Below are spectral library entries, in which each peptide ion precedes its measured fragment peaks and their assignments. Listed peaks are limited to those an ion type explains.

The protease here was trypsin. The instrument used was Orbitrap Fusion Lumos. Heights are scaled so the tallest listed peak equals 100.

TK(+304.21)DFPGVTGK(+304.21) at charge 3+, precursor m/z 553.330
254.674 (8) y2++; 305.214 (27) cleaved tag
325.195 (12) b3++; 431.769 (13) y6++
451.319 (49) y1; 508.341 (100) y2
534.356 (13) b2; 609.388 (65) y3
649.384 (61) b3; 765.476 (19) y5
768.460 (19) a4; 796.451 (23) b4
862.529 (16) y6
Confidence in the match: confident, 99%

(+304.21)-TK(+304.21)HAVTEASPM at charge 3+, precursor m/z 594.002
247.111 (100) y2; 334.143 (7) y3
419.786 (18) b2++; 488.316 (33) b3++
523.833 (45) b4++; 573.368 (37) b5++
614.884 (16) b6-H2O++; 623.893 (16) b6++
679.407 (6) b7-H2O++; 688.413 (49) b7++
723.930 (26) b8++; 758.442 (18) b9-H2O++
767.446 (9) b9++
Confidence in the match: confident, 99%

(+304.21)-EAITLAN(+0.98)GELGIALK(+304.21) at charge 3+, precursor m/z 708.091
215.138 (8) internal IT; 243.133 (5) internal EL
244.092 (4) internal AN(+0.98)G; 302.098 (20) internal N(+0.98)GE
305.214 (10) cleaved tag; 373.134 (17) internal AN(+0.98)GE
406.261 (9) a1; 434.257 (9) b1
451.319 (100) y1; 505.292 (19) b2
564.403 (61) y2; 635.440 (86) y3
701.413 (31) b4-H2O; 719.424 (60) b4
805.544 (33) y5; 814.497 (16) b5-H2O
832.507 (45) b5; 903.544 (60) b6
918.634 (5) y6; 1018.575 (7) b7
1075.593 (7) b8; 1186.624 (6) b9-H2O
1204.632 (18) b9; 1374.743 (5) b11
1375.744 (6) b11 M+1
Confidence in the match: confident, 99%

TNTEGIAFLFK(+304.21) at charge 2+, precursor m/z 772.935
216.098 (22) b2; 219.113 (3) internal AF
231.097 (7) internal TE; 242.150 (5) internal GIA
270.108 (4) internal TEG-H2O; 288.119 (16) internal TEG
299.134 (14) b3-H2O; 305.214 (10) cleaved tag
317.146 (11) b3; 402.162 (5) internal NTEG
428.177 (5) b4-H2O; 451.320 (78) y1
485.199 (18) b5-H2O; 486.182 (8) b5-NH3
503.210 (7) b5; 588.299 (4) a6
598.284 (10) b6-H2O; 598.388 (100) y2
599.266 (8) b6-NH3; 616.294 (3) b6
669.320 (7) b7-H2O; 670.305 (4) b7-NH3
687.333 (2) b7; 711.472 (66) y3
816.386 (3) b8-H2O; 817.371 (4) b8-NH3
858.540 (60) y4; 929.577 (72) y5
1042.665 (7) y6; 1099.685 (13) y7
1228.724 (3) y8
Confidence in the match: confident, 99%